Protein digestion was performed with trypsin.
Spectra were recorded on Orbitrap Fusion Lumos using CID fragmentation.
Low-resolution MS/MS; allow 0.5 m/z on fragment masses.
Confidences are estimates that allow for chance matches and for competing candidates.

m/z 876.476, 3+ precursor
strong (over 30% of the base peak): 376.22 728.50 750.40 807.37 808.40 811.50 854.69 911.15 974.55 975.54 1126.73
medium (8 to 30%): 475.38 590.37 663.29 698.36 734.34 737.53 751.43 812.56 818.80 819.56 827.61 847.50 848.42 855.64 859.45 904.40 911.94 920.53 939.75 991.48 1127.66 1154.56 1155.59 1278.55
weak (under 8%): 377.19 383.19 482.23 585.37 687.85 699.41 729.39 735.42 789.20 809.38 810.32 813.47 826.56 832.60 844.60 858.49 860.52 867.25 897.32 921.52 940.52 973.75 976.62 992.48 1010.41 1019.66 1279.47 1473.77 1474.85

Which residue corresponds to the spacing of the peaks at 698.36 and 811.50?
The residue matching the gap of 113.14 is leucine or isoleucine (L/I), residue mass 113.08.

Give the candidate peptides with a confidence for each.
- [+229.1629]-QGAVILYPTDSVYAIGC[+57.0215]DVK[+229.1629] (confident)

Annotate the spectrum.
y1 at 376.22 | y1 isotope at 377.19 | y2 at 475.38 | b4 at 585.37 | y3 at 590.37 | b11++ at 687.85 | b5 at 698.36 | b5 isotope at 699.41 | y11++ at 728.50 | b12++ at 737.53 | y4 at 750.40 | y4 isotope at 751.43 | y5 at 807.37 | y5 isotope at 808.40 | b6 at 811.50 | b6 isotope at 812.56 | y13++ at 827.61 | b14++ at 854.69 | b15++ at 911.15 | y6 at 920.53 | y6 isotope at 921.52 | b16++ at 939.75 | b7 at 974.55 | b7 isotope at 975.54 | y7 at 991.48 | y7 isotope at 992.48 | b17-H2O++ at 1010.41 | b17++ at 1019.66 | b19++ at 1126.73 | y8 at 1154.56 | b12 at 1473.77 | b12 isotope at 1474.85

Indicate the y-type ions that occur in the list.
y1, y2, y3, y4, y5, y6, y7, y8, y11 and y13.